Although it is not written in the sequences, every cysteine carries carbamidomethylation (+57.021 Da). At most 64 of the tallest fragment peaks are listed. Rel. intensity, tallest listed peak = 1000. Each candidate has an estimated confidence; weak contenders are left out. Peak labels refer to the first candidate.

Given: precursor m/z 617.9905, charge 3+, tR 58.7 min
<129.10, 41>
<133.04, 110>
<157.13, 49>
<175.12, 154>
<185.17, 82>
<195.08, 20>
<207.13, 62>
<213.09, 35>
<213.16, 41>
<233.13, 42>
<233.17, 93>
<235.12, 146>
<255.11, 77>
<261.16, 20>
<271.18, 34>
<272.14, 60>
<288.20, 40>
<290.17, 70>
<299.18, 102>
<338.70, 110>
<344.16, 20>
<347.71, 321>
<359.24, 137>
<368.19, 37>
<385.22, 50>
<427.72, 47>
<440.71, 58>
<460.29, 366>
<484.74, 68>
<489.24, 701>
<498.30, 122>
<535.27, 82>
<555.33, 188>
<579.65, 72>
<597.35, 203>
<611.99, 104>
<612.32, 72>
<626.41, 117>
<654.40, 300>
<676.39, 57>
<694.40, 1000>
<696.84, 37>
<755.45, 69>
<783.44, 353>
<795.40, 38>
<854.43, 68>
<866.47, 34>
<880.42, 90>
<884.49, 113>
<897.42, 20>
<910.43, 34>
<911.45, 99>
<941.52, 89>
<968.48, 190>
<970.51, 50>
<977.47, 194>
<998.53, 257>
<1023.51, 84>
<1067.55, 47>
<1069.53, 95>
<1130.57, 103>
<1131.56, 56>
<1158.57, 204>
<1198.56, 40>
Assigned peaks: 175.12 y1, 288.20 y2, 359.24 y3, 460.29 y4, 597.35 y5, 299.18 y5++, 694.40 y6, 347.71 y6++, 854.43 y7, 427.72 y7++, 911.45 y8, 968.48 y9, 484.74 y9++, 1069.53 y10, 535.27 y10++, 1198.56 y11, 579.65 y16+++, 272.14 b2, 385.22 b3, 498.30 b4, 555.33 b5, 654.40 b6, 783.44 b7, 884.49 b8, 998.53 b10, 1158.57 b11, 696.84 b13++, 271.18 y2-NH3, 290.17 y5-H2O++, 676.39 y6-H2O, 338.70 y6-H2O++, 255.11 b2-NH3, 368.19 b3-NH3, 866.47 b8-H2O, 626.41 a6, 755.45 a7, 1130.57 a11, 611.99 parent-H2O+++, 612.32 parent-NH3+++, 207.13 int PH-CO, 235.12 int PH, 133.04 imm(C(cam))
Likeliest peptide: DRIIGVETGGCPHTAIR, 0.99
Formula: C77H130N26O25S
Monoisotopic mass: 1850.9421 Da
Error: +4.1 ppm
Bonds covered: 16 of 16
Protein: Urease accessory protein UreG (ureG, Q9ZMZ7)

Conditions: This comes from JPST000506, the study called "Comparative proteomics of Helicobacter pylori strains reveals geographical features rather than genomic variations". Sample conditions: organism: Helicobacter pylori. Digestion protease: trypsin.